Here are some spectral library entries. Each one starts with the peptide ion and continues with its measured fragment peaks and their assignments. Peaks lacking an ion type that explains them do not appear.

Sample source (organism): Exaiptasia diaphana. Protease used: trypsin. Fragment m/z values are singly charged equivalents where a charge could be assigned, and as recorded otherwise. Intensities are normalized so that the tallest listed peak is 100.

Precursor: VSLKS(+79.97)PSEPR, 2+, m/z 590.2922
158.0932 2 (y1-NH3)
159.1133 7 (a2)
173.1291 6 (int. SL-CO)
175.1193 13 (y1)
187.1083 8 (b2)
201.1248 2 (int. SL)
242.1869 19 (int. LK)
254.1627 1 (y2-H2O)
255.1458 7 (y2-NH3)
272.1723 99 (y2)
282.1826 9 (b3-H2O)
311.2094 3 (int. SLK-H2O)
329.2195 5 (int. SLK)
391.7128 9 (y7-H3PO4^2)
401.2159 2 (y3)
488.2473 3 (y4)
491.7724 1 (y9-H3PO4^2)
497.2443 2 (y8^2)
497.3100 9 (b5-H3PO4)
540.7610 3 (y9^2)
541.3073 1 (precursor-H3PO4^2)
541.8004 1 (precursor-H3PO4^2 isotope)
568.2795 1 (y5-NH3)
585.3005 100 (y5)
654.3214 89 (y6-H3PO4)
734.2884 2 (y6-H2O)
752.2958 4 (y6)
782.4182 28 (y7-H3PO4)
880.3951 4 (y7)
895.5020 8 (y8-H3PO4)
982.5365 1 (y9-H3PO4)
Confidence: 0.99

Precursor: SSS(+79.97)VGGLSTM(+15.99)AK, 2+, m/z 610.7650
129.1020 2 (y1-H2O)
147.0762 4 (a2)
147.1132 3 (y1)
175.0712 8 (b2)
218.1496 3 (y2)
228.1340 2 (int. GGL)
244.0928 18 (b3-H3PO4)
315.1658 6 (int. GGLS)
342.0690 4 (b3)
343.1610 17 (b4-H3PO4)
365.1856 2 (y3)
390.6989 3 (y8^2)
466.2335 9 (y4)
489.2671 3 (y5-CH4SO)
659.3746 5 (y7-CH4SO)
666.3499 8 (y6)
668.2636 24 (b7)
716.3953 19 (y8-CH4SO)
723.3705 33 (y7)
762.3815 3 (y8-H2O)
780.3917 100 (y8)
815.4631 2 (y9-CH4SO)
879.4619 14 (y9)
948.4814 84 (y10-H3PO4)
1035.5154 6 (y11-H3PO4)
1046.4551 2 (y10)
Confidence: 0.98